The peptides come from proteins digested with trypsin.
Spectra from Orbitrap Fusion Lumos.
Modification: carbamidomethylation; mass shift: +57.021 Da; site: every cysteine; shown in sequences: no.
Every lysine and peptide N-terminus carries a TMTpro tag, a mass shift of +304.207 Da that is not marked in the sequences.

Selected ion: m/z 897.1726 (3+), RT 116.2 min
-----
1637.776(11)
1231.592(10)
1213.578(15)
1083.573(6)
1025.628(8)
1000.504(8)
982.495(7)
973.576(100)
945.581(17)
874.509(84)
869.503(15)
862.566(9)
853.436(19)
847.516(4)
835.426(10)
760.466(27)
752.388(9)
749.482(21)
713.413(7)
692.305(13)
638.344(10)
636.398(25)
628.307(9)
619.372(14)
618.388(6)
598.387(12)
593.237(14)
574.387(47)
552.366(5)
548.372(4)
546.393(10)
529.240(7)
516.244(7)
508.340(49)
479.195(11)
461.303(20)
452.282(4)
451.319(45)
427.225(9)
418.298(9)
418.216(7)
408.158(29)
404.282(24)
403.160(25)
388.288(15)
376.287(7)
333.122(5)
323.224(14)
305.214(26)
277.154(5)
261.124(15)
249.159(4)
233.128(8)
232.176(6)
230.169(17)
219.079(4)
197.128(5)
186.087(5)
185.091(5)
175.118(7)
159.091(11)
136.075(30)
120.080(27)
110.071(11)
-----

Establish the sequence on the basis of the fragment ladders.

Given a precursor m/z of 897.1726 and a charge of 3+, the neutral mass equals 2688.496 Da.

Here is the y series, read from the C-terminus and starting from water plus a proton (19.018):
y1 451.319: +432.301 = K(+304.21)
y2 508.340: +57.021 = G
y3 636.398: +128.058 = Q
y4 749.482: +113.084 = L/I
y5 862.566: +113.084 = L/I
y6 1025.628: +163.062 = Y
Mass difference, last y ion to MH+: 1663.88 = unidentified residues

With a proton (1.007) as the starting point, the b ladder from the N-terminus reads:
b1 404.282: +403.275 = V with the terminal +304.21
b2 461.303: +57.021 = G
b3 574.387: +113.084 = L/I
b4 760.466: +186.079 = W
b5 874.509: +114.043 = N
b6 973.576: +99.067 = V

Given the precursor mass, the b ion at 973.576 and the y ion at 1025.628 break bonds that are 691.31 apart: unidentified residues

What the steps support is VGLWNV[gap 691.31]YLLQGK; they leave the rest open. Read L as L or I.

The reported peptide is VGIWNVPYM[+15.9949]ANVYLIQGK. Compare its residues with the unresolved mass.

Gap 691.31 -> PYM[+15.9949]ANV (691.300)
Peptide mass: 2688.496 Da (calculated).

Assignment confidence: 99%
Explained peaks: 136.075 immonium Y; 159.091 immonium W; 186.087 internal AN; 197.128 internal VP; 219.079 internal M[+15.9949]A; 233.128 internal PY-CO; 249.159 internal YL-CO; 261.124 internal PY; 277.154 internal YL; 305.214 whole tag; 333.122 internal M[+15.9949]AN; 376.287 a1+; 404.282 b1+; 408.158 internal PYM[+15.9949]; 451.319 y1+; 461.303 b2+; 479.195 internal PYM[+15.9949]A; 508.340 y2+; 546.393 a3+; 574.387 b3+; 593.237 internal PYM[+15.9949]AN; 618.388 y3-H2O+; 619.372 y3-NH3+; 636.398 y3+; 692.305 internal PYM[+15.9949]ANV; 749.482 y4+; 760.466 b4+; 862.566 y5+; 874.509 b5+; 945.581 a6+; 973.576 b6+; 1025.628 y6+